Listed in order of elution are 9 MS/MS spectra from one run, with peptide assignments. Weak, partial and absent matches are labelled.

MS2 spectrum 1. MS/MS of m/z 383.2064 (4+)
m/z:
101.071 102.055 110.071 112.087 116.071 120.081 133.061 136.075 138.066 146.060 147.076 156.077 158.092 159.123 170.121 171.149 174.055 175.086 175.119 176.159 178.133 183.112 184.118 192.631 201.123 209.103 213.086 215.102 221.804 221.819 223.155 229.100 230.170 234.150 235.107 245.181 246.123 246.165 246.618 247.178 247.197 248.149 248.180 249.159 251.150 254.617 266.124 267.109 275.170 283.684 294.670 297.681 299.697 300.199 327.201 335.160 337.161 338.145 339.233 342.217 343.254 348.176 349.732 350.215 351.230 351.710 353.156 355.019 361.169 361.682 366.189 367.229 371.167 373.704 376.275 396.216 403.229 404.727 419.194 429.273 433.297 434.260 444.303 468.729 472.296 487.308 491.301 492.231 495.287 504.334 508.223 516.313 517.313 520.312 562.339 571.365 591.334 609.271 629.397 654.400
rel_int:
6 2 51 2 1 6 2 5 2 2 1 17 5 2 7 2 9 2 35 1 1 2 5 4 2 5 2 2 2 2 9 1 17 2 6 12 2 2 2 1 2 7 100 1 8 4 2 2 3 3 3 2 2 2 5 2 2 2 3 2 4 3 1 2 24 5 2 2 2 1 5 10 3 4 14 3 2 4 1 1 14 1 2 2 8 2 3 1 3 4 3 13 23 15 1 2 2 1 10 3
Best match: (+229.16)-HQVVDLTHSQH (prob. 0.98)
From protein: Fic family protein (E8L03_10890, A0ABX6NKT3)
Location: 293-303
Explained peaks: y1 at 156.077 | y3 at 371.167 | y4 at 508.223 | y4²⁺ at 254.617 | y5 at 609.271 | y6²⁺ at 361.682 | y7²⁺ at 419.194 | y8²⁺ at 468.729 | b1 at 367.229 | b1²⁺ at 184.118 | b2 at 495.287 | b2²⁺ at 248.149 | b3²⁺ at 297.681 | b5²⁺ at 404.727 | y1-H2O at 138.066 | y2-H2O at 266.124 | y2-NH3 at 267.109 | y3-H2O at 353.156 | b5-NH3²⁺ at 396.216 | a1 at 339.233 | internal QVV at 327.201 | immonium Q at 101.071 | immonium H at 110.071 | tag ion at 230.170

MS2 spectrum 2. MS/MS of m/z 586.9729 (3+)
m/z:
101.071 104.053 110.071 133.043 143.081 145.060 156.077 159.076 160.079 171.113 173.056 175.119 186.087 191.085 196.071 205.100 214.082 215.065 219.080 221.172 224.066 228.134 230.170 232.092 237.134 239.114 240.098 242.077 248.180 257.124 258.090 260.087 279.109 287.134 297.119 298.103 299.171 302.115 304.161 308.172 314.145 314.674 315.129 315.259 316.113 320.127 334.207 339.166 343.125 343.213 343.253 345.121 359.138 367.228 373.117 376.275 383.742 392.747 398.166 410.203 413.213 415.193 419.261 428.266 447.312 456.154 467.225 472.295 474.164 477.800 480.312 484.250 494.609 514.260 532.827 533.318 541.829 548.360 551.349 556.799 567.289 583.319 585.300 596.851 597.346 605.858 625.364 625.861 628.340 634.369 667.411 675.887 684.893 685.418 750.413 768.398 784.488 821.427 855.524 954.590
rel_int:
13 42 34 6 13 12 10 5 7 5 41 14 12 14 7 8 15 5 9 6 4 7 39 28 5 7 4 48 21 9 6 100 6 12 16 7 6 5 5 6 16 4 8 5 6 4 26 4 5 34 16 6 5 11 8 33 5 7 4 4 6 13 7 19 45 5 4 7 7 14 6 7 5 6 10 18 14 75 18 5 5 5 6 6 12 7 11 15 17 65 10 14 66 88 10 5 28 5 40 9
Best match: DGSMTGQQVAVHTAK(+229.16) (prob. 0.99)
Explained peaks: y1 at 376.275 | y2 at 447.312 | y3 at 548.360 | y4 at 685.418 | y4²⁺ at 343.213 | y5 at 784.488 | y5²⁺ at 392.747 | y6 at 855.524 | y6²⁺ at 428.266 | y7 at 954.590 | y7²⁺ at 477.800 | y8²⁺ at 541.829 | y9²⁺ at 605.858 | y10²⁺ at 634.369 | y11²⁺ at 684.893 | y12²⁺ at 750.413 | b2 at 173.056 | b3 at 260.087 | y4-H2O at 667.411 | y4-H2O²⁺ at 334.207 | y5-H2O²⁺ at 383.742 | y6-H2O²⁺ at 419.261 | y8-H2O²⁺ at 532.827 | y8-NH3²⁺ at 533.318 | y9-H2O²⁺ at 596.851 | y9-NH3²⁺ at 597.346 | y10-H2O²⁺ at 625.364 | y10-NH3²⁺ at 625.861 | y11-H2O²⁺ at 675.887 | b3-H2O at 242.077 | b4-H2O at 373.117 | b5-H2O at 474.164 | a2 at 145.060 | a3 at 232.092 | internal TG at 159.076 | internal VA at 171.113 | internal GQ at 186.087 | internal SM-CO at 191.085 | internal SM at 219.080 | internal QV at 228.134 | internal VH at 237.134 | internal HT at 239.114 | internal QQ at 257.124 | internal TGQ at 287.134 | internal QVA at 299.171 | internal SMT-H2O at 302.115 | internal AVH at 308.172 | internal GQQ at 314.145 | internal SMT at 320.127 | internal GQQV at 413.213 | internal TGQQ at 415.193 | immonium Q at 101.071 | immonium M at 104.053 | immonium H at 110.071 | tag ion at 230.170

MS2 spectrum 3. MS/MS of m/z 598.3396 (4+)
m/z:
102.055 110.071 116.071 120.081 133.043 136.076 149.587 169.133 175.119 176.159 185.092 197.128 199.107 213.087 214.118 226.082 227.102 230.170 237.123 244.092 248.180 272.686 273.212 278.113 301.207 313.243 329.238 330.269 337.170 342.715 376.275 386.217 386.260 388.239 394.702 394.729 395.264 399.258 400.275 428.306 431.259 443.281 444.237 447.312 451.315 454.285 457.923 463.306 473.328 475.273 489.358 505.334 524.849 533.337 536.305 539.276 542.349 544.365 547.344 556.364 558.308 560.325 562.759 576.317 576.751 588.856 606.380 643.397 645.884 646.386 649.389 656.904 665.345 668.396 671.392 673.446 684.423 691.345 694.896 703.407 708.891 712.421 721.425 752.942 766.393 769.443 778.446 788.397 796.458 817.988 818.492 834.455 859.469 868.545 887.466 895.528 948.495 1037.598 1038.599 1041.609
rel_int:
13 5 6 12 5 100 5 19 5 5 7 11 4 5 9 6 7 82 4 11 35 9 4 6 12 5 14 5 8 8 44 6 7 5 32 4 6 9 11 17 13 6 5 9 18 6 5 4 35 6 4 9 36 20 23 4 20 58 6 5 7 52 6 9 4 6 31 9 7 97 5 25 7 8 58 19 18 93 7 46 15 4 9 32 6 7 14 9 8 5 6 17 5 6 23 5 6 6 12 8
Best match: (+229.16)-VVNEYNETYFK(+229.16)PAK(+229.16) with an M+1 precursor (prob. 0.99)
Explained peaks: y1 at 376.275 | y2 at 447.312 | y3 at 544.365 | y3²⁺ at 272.686 | y4²⁺ at 451.315 | y5²⁺ at 524.849 | y6²⁺ at 606.380 | y7²⁺ at 656.904 | y8²⁺ at 721.425 | y9²⁺ at 778.446 | b1 at 329.238 | b2 at 428.306 | b3 at 542.349 | b4 at 671.392 | b5 at 834.455 | b6 at 948.495 | y8-H2O²⁺ at 712.421 | y9-H2O²⁺ at 769.443 | a4 at 643.397 | internal YFK(+229.16) at 668.396 | immonium E at 102.055 | immonium F at 120.081 | immonium Y at 136.076 | tag ion at 230.170

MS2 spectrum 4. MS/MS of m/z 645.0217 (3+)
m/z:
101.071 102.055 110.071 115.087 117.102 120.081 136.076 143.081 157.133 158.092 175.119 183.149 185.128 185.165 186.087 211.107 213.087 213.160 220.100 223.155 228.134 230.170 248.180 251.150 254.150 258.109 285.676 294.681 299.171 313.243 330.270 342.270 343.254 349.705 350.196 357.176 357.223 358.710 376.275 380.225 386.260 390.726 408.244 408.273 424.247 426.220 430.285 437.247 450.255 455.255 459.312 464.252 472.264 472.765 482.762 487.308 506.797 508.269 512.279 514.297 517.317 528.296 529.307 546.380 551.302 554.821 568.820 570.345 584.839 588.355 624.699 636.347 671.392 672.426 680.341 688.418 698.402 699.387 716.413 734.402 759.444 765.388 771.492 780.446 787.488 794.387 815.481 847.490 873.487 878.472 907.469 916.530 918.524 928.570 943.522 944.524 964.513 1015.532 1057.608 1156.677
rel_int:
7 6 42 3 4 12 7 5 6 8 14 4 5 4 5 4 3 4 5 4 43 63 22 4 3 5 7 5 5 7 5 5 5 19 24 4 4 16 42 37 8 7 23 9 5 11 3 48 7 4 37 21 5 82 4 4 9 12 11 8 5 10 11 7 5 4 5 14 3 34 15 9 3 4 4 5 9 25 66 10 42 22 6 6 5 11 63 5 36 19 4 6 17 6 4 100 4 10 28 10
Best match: DK(+229.16)FNLAHIESGGIFR (prob. 0.80)
Explained peaks: y1 at 175.119 | y6 at 636.347 | y7 at 765.388 | y8 at 878.472 | y9 at 1015.532 | y9²⁺ at 508.269 | b4 at 734.402 | b5 at 847.490 | b5²⁺ at 424.247 | b6 at 918.524 | b7²⁺ at 528.296 | b8²⁺ at 584.839 | y1-NH3 at 158.092 | immonium E at 102.055 | immonium H at 110.071 | immonium F at 120.081 | tag ion at 230.170

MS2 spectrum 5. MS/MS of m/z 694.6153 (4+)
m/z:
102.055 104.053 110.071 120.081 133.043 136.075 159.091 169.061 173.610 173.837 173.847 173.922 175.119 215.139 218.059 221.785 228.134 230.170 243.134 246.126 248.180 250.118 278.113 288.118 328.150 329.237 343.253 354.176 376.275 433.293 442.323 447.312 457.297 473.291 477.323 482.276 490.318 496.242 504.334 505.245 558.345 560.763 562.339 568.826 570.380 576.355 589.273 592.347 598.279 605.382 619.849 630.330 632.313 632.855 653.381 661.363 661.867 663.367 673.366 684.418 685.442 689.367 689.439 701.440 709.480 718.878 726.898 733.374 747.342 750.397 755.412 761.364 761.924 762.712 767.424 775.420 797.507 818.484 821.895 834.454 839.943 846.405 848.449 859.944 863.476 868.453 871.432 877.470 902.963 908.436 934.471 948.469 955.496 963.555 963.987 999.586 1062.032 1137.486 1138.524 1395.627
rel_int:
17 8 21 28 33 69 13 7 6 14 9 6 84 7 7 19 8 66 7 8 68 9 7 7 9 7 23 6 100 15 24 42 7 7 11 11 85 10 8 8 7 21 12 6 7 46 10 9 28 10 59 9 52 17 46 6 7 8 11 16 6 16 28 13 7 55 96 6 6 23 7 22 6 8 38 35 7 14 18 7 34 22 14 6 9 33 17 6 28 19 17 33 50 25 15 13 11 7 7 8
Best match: (+229.16)-VQLGGIAMHQGDLEGC(+57.02)LNYNK(+229.16) (prob. 0.99)
From protein: Tetratricopeptide repeat protein (DQK91_19610, A0A6P1ZFD9)
Location: 64-84
Explained peaks: y1 at 376.275 | y2 at 490.318 | y3 at 653.381 | y4 at 767.424 | b1 at 329.237 | b2 at 457.297 | b3 at 570.380 | b5 at 684.418 | b6 at 797.507 | b8 at 999.586 | b9²⁺ at 568.826 | b10²⁺ at 632.855 | b11²⁺ at 661.363 | b12²⁺ at 718.878 | b13²⁺ at 775.420 | b14²⁺ at 839.943 | b15²⁺ at 868.453 | b16²⁺ at 948.469 | b18²⁺ at 1062.032 | y2-NH3 at 473.291 | y4-NH3 at 750.397 | y5-NH3 at 863.476 | b15-NH3²⁺ at 859.944 | internal LGG at 228.134 | immonium E at 102.055 | immonium M at 104.053 | immonium H at 110.071 | immonium C(cam) at 133.043 | immonium Y at 136.075 | tag ion at 230.170 | b11²⁺ M+1 at 661.867

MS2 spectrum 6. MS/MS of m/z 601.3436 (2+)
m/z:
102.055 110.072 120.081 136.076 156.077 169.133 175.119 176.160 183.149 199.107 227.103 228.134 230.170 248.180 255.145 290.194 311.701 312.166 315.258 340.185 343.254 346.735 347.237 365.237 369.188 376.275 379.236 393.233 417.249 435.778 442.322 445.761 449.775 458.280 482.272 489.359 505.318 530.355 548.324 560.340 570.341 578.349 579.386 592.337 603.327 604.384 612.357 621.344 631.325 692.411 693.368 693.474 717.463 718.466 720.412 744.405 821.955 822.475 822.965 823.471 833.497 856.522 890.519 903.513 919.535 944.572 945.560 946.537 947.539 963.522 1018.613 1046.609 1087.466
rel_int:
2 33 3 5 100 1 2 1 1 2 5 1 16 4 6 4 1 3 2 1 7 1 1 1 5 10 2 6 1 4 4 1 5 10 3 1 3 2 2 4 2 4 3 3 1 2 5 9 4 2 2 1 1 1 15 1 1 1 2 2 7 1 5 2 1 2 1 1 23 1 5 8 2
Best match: (+229.16)-LDYVLGGVH (prob. 0.99)
From protein: Histidinol-phosphatase (DQK91_00845, A0A6P1ZL30)
Location: 126-134
Explained peaks: y1 at 156.077 | y2 at 255.145 | y3 at 312.166 | y4 at 369.188 | y5 at 482.272 | y7 at 744.405 | b1 at 343.254 | b2 at 458.280 | b3 at 621.344 | b4 at 720.412 | b5 at 833.497 | b6 at 890.519 | b7 at 947.539 | b8 at 1046.609 | b3-H2O at 603.327 | a1 at 315.258 | a8 at 1018.613 | parent-H2O²⁺ at 592.337 | internal LGG at 228.134 | immonium H at 110.072 | immonium Y at 136.076 | tag ion at 230.170

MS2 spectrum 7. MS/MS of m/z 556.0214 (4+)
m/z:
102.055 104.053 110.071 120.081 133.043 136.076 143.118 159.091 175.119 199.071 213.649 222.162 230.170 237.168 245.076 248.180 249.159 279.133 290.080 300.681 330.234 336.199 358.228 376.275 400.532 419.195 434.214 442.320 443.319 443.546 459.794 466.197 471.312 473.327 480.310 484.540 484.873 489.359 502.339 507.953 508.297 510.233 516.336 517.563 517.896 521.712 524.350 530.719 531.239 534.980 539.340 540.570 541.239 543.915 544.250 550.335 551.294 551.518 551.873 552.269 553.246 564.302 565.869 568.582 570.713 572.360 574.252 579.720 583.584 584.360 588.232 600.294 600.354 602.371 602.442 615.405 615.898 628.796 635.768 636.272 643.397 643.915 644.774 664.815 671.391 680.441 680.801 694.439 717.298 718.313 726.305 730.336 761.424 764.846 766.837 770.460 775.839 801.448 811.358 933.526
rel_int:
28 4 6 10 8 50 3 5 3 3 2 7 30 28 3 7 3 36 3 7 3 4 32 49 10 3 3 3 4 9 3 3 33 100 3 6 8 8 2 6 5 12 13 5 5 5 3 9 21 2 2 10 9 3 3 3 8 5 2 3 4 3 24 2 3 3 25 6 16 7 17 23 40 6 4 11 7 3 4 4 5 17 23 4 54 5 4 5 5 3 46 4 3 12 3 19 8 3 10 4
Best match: unidentified

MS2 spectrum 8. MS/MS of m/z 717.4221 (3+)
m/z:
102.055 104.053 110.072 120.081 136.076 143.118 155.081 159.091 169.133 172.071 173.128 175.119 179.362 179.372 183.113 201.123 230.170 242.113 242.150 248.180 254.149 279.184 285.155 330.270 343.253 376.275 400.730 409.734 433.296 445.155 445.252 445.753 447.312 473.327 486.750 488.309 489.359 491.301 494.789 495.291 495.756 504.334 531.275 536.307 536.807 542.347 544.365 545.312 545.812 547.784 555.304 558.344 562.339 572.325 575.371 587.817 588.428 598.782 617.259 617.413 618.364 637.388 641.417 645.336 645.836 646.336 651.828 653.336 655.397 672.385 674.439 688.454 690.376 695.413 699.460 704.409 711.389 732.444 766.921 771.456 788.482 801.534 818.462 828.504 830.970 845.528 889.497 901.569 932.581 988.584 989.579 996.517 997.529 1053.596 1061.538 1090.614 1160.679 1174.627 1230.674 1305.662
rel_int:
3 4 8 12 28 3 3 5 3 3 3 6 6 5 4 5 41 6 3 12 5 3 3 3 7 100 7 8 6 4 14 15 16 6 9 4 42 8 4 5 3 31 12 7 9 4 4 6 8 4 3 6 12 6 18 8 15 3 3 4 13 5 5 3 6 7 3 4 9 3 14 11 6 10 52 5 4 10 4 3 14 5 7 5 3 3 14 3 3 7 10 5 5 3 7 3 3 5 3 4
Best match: (+229.16)-LPAGSYAVTASLNGIQK(+229.16) with an M+2 precursor (prob. 0.99)
From protein: Carboxypeptidase regulatory-like domain-containing protein (DQK91_13125, A0A6P1ZHN7)
Location: 104-120
Explained peaks: y1 at 376.275 | y2 at 504.334 | y3 at 617.413 | y4 at 674.439 | y5 at 788.482 | y6 at 901.569 | y9 at 1160.679 | b1 at 343.253 | b5 at 655.397 | b6 at 818.462 | b7 at 889.497 | y5-NH3 at 771.456 | b5-H2O at 637.388 | internal LNG at 285.155 | immonium Y at 136.076 | tag ion at 230.170

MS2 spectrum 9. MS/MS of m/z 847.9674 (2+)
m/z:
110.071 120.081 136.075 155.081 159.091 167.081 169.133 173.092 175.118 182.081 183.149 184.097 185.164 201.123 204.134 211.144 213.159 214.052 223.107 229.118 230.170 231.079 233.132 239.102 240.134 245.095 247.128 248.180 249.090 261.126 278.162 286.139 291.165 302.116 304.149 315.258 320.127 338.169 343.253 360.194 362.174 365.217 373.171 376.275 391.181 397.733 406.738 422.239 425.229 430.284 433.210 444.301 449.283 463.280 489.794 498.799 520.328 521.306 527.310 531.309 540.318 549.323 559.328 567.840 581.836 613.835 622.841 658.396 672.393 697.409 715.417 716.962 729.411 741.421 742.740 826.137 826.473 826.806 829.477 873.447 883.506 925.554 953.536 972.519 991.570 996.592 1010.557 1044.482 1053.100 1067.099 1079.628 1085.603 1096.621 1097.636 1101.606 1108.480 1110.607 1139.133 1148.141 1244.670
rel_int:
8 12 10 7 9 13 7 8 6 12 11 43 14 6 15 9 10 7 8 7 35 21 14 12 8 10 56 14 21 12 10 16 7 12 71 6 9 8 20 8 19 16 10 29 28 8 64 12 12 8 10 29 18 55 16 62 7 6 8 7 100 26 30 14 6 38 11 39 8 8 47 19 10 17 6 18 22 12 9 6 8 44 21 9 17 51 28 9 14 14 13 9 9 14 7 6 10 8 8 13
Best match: (+229.16)-SIEVGPLATM(+15.99)LVGY (prob. 0.98)
From protein: Periplasmic [NiFe] hydrogenase large subunit (DQK91_07035, A0A6P1ZIP9)
Location: 369-382
Explained peaks: y1 at 182.081 | y2 at 239.102 | y3 at 338.169 | b2 at 430.284 | b3 at 559.328 | b4 at 658.396 | b5 at 715.417 | b7 at 925.554 | b8 at 996.592 | b9 at 1097.636 | b10 at 1244.670 | b5-H2O at 697.409 | b9-H2O at 1079.628 | immonium Y at 136.075 | tag ion at 230.170

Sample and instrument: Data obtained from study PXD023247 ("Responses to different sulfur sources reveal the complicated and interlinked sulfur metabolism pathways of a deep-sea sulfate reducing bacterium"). This one is from Oceanidesulfovibrio marinus. The sample: run type: fraction series; strain: CS1; material: cells. Proteins were cut into peptides with trypsin. Spectra were acquired by HCD fragmentation; the instrument was Q Exactive Plus.